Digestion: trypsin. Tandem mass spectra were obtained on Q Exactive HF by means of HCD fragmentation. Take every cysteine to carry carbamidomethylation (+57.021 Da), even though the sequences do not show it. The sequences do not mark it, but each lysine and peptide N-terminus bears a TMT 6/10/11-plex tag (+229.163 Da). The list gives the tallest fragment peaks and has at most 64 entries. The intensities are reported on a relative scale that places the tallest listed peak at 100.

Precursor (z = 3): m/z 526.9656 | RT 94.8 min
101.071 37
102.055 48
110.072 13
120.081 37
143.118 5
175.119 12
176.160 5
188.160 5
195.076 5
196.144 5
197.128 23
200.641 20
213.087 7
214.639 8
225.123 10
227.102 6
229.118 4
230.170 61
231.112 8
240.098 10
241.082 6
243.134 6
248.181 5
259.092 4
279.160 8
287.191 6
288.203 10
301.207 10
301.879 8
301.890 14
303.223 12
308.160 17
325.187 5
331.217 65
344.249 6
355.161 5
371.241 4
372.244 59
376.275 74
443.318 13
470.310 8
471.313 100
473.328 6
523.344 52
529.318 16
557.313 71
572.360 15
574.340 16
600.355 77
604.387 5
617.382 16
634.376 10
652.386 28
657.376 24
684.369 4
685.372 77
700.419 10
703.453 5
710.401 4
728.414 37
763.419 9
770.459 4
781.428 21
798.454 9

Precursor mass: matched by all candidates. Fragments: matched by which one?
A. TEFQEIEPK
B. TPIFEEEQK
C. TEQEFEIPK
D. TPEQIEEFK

D = TPEQIEEFK.

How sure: 99%
Fragment annotation:
101.071 Imm-Q
102.055 Imm-E
120.081 Imm-F
230.170 cleaved tag
303.223 a1
331.217 b1
355.161 internal PEQ
376.275 y1
523.344 y2
529.318 a3
557.313 b3
634.376 y3-18
652.386 y3
657.376 a4
685.372 b4
763.419 y4-18
770.459 a5
781.428 y4
798.454 b5